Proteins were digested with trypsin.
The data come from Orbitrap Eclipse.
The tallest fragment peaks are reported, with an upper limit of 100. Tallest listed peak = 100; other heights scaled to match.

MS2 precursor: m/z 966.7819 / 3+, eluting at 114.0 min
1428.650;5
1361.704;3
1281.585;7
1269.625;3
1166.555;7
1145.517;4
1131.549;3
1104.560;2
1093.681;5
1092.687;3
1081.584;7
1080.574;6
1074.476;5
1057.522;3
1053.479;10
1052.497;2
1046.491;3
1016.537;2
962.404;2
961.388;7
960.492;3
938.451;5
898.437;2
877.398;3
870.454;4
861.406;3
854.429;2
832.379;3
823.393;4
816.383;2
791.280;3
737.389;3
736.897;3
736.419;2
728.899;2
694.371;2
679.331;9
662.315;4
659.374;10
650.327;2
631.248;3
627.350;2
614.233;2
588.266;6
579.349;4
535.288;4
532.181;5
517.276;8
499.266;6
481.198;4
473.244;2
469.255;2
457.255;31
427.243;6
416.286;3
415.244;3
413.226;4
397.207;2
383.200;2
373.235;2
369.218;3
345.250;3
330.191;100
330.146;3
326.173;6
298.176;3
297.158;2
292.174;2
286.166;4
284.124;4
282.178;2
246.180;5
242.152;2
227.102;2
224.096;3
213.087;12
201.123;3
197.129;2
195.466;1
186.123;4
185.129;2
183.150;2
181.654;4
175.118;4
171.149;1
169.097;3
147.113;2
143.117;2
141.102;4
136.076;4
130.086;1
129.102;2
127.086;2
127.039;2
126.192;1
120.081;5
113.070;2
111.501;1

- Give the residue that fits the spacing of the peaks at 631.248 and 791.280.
  Taking the difference yields 160.032, in agreement with cysteine (C) with carbamidomethylation, residue mass 160.031.

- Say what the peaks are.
  147.113  y1
246.180  y2
345.250  y3
416.286  y4
579.349  y5
694.371  y6
938.451  y8
1053.479  y9
1166.555  y10
1281.585  y11
1428.650  y12
877.398  y15++
532.181  b5
631.248  b6
791.280  b7
961.388  b9
1074.476  b10
1145.517  b11
129.102  y1-H2O
130.086  y1-NH3
614.233  b6-NH3
120.081  immonium F
136.076  immonium Y

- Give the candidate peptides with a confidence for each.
  C[Carbamidomethyl]EGNAVC[Carbamidomethyl]LGIAPDIFDLDDEDYAVVK
Chance of being right: 0.99
Not ruled out: nothing close

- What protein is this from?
  Ferredoxin (fdxD, I6X7H4), residues 10 to 35.

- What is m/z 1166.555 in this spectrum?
  It is y10 at m/z 1166.555: the last 10 residues (LDDEDYAVVK), charge 1+.

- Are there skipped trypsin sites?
  No.

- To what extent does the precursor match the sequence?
  The calculated m/z comes out at 966.7773, for an error of +4.8 ppm.